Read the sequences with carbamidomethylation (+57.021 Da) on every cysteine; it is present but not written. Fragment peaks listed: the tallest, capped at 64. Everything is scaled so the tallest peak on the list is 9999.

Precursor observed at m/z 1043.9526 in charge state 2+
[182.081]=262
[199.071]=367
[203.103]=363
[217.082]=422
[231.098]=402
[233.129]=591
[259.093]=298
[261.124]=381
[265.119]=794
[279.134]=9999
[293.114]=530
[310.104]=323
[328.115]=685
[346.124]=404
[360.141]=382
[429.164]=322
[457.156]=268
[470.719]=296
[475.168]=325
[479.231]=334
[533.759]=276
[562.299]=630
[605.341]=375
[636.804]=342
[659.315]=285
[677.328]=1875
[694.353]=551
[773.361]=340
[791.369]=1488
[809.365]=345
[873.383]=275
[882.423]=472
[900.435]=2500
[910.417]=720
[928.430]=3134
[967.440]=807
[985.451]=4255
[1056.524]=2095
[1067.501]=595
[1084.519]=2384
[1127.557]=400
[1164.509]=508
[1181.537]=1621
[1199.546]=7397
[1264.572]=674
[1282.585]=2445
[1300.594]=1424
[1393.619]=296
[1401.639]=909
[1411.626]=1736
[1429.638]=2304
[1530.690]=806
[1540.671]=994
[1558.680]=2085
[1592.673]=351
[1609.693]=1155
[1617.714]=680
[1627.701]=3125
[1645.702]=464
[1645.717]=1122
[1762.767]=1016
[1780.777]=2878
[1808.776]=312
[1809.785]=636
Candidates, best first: {"EYIRDNHGVDTEESYPY": "firm"}
Modified residues: none
Elemental formula: C91H127N23O34
Monoisotopic mass: 2085.8916 Da
Error: -0.4 ppm
Share of listed intensity explained: 87%
Backbone bonds with an ion: 14 of 16
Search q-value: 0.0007
Residues the ladder does not order: E1-Y2, I3-R4
Peak labels: y_1 = 182.08; int DT-18 = 199.07; int TE-28 = 203.10; int DT = 217.08; int TE = 231.10; int EE = 259.09; y_2-18 = 261.12; a_2 = 265.12; y_2 = 279.13; b_2 = 293.11; int DTE-18 = 328.12; int DTE = 346.12; int TEE = 360.14; int DTEE = 475.17; b_9-18(2+) = 533.76; b_4 = 562.30; b_5-18 = 659.32; b_5 = 677.33; b_6-18 = 773.36; b_6 = 791.37; a_7 = 900.44; b_7-18 = 910.42; b_7 = 928.43; b_8-18 = 967.44; b_8 = 985.45; a_9 = 1056.52; b_9-17 = 1067.50; b_9 = 1084.52; b_10-18 = 1181.54; b_10 = 1199.55; b_11-18 = 1282.59; b_11 = 1300.59; a_12 = 1401.64; b_12-18 = 1411.63; b_12 = 1429.64; a_13 = 1530.69; b_13-18 = 1540.67; b_13 = 1558.68; a_14 = 1617.71; b_14-18 = 1627.70; b_14 = 1645.70; a_15 = 1780.78; b_15 = 1808.78; b_15 13C = 1809.79

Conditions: The sample is from Caenorhabditis elegans. Sample details: strain: syp-4::ha(ie29); gfp::cosa-1(meIs8); genotype: HA-tagged SYP-4, GFP-tagged COSA-1; material: meiotic nuclei from germline; time: young adult (48 hours after L1); medium: peptone-enriched nematode growth medium with E. coli OP50; treatment: bait: anti-HA antibody (SYP-4::HA); extract: anti-HA immunoprecipitation, in-gel digestion. Protease for the digest: chymotrypsin.